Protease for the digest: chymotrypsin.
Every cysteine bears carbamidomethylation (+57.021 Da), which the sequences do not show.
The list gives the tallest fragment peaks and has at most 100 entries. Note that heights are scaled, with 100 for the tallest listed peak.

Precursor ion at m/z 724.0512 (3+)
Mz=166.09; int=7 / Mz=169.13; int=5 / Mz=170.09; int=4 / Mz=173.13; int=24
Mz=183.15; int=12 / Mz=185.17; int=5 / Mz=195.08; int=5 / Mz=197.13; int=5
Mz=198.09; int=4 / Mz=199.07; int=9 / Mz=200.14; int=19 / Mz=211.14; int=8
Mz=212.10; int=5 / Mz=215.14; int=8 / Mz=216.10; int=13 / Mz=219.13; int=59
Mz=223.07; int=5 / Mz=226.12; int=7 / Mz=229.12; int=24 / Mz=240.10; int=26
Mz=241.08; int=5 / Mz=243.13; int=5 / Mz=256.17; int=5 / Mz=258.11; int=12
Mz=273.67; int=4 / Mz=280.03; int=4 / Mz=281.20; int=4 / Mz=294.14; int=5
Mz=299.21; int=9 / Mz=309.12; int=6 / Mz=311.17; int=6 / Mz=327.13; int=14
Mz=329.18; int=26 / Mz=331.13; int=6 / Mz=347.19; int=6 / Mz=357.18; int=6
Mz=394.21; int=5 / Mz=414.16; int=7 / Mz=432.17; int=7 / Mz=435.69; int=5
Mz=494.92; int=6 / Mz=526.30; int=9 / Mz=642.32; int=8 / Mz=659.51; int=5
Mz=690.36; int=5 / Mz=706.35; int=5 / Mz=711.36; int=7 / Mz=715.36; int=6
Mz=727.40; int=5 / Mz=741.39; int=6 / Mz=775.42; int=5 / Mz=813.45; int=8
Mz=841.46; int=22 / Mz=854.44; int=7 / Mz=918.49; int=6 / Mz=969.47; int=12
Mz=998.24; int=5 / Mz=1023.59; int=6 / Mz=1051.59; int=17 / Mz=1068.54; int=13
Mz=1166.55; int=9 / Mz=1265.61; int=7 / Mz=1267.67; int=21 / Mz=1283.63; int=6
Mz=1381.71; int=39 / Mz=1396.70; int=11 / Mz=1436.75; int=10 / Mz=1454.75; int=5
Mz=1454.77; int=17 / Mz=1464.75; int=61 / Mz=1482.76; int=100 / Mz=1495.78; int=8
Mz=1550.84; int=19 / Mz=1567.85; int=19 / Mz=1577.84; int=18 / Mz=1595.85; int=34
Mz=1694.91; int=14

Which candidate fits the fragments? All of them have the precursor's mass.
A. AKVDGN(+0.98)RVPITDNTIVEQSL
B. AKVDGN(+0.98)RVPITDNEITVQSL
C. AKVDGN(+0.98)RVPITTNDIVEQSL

A

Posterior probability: 90%
Peak identities:
219.13,y2
347.19,y3
200.14,b2
299.21,b3
841.46,b8
1051.59,b10
526.30,b10^2+
1267.67,b12
1381.71,b13
1482.76,b14
1595.85,b15
1694.91,b16
329.18,y3-18
1567.85,y14-17
281.20,b3-18
1464.75,b14-18
1577.84,b15-18
1454.77,a14
169.13,VP-28 internal
183.15,PI-28 internal
197.13,VP internal
198.09,NT-18 internal
211.14,PI internal
215.14,IT internal
216.10,NT internal
229.12,VE internal
240.10,EQ-18 internal
258.11,EQ internal
331.13,TDN internal
357.18,VEQ internal
432.17,TDNT internal
642.32,PITDNT internal